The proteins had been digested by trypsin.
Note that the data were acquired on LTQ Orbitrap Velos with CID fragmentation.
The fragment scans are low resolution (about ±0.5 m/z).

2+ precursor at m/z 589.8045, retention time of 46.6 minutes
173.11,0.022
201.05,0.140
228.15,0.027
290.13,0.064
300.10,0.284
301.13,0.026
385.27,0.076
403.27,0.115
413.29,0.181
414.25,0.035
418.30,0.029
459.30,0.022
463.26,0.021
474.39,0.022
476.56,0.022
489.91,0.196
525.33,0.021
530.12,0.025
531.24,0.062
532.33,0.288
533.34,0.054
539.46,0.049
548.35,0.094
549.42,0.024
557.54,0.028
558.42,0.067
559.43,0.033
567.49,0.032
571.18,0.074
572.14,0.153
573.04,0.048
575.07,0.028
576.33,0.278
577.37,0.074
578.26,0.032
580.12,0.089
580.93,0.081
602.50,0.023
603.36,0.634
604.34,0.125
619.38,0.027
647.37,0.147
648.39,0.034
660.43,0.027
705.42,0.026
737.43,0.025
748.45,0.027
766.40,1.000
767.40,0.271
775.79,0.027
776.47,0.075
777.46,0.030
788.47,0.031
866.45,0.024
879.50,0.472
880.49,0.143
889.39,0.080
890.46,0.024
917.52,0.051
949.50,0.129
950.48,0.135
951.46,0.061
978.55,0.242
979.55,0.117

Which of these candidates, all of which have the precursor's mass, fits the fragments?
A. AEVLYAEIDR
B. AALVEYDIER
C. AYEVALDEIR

A fits best. For the b and y ions, the match counts are 15 for A, 2 for B and 3 for C.

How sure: 99%
Fragment ions:
766.40  y6
603.36  y5
879.50  y7
532.33  y4
300.10  b3
576.33  b5
767.40  y6 isotope
978.55  y8
489.91  y8(2+)
413.29  b4
647.37  b6
880.49  y7 isotope
201.05  b2
604.34  y5 isotope
979.55  y8 isotope
403.27  y3
548.35  a5
889.39  b8
776.47  b7
577.37  b5 isotope
290.13  y2
533.34  y4 isotope
414.25  b4 isotope
648.39  b6 isotope
777.46  b7 isotope
619.38  a6
890.46  b8 isotope
173.11  a2